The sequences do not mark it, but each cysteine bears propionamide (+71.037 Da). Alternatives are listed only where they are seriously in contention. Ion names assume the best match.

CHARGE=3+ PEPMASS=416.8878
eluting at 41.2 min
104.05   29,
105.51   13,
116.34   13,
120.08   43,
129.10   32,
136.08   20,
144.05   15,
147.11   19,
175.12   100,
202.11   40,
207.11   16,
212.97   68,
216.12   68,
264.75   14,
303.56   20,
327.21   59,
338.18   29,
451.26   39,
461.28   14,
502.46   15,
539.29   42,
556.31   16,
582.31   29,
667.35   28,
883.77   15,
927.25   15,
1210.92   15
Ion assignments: 175.12 (y1 +R) | 338.18 (y2 +Y) | 451.26 (y3 +L) | 582.31 (y4 +M) | 327.21 (b3 +RGL) | 539.29 (b5 +PD) | 667.35 (b6 +Q) | 104.05 (Imm-M) | 136.08 (Imm-Y)
Possible sequences: {"RGLPDQMLYR": 0.99}
PTMs: none; Theoretical neutral mass: 1247.6445 Da; Share of listed intensity explained: 45%; Backbone bonds with an ion: 6 of 9; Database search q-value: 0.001; Taxon: Bos taurus

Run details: The sample is from Bos taurus. The digest was prepared with trypsin. Mass spectrometer: Q Exactive HF.